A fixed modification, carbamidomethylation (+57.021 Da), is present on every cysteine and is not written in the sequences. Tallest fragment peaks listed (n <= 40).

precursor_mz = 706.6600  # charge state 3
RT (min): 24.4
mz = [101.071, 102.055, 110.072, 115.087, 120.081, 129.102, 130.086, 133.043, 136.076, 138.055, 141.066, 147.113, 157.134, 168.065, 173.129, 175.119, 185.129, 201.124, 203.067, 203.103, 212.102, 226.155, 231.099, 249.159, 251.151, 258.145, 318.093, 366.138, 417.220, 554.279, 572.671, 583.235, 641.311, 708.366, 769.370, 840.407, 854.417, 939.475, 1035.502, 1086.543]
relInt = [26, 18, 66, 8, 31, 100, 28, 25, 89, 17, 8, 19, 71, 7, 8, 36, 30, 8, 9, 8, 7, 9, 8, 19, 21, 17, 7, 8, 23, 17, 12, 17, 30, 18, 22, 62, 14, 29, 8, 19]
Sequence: ALSDDEQGGSAFVAQSHGANR as its M+1 isotope (confidence 90%)
PTMs: none; Explained intensity: 52%; Protein match: Probable E3 ubiquitin-protein ligase TRIML1 (TRIML1, Q8N9V2); Location: 104-124; Neutral mass: 2116.958 Da (M+1 peak)
Annotation: [(101.07, "immonium Q"), (102.06, "immonium E"), (110.07, "immonium H"), (120.08, "immonium F"), (157.13, "a2"), (173.13, "int. LS-CO"), (175.12, "y1"), (185.13, "b2"), (201.12, "int. LS"), (203.07, "int. SD"), (318.09, "int. SDD"), (417.22, "y4"), (554.28, "y5"), (641.31, "y6"), (769.37, "y7"), (840.41, "y8"), (939.48, "y9"), (1086.54, "y10")]

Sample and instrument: Source organism: Homo sapiens. Digestion: trypsin. Ions fragmented via HCD.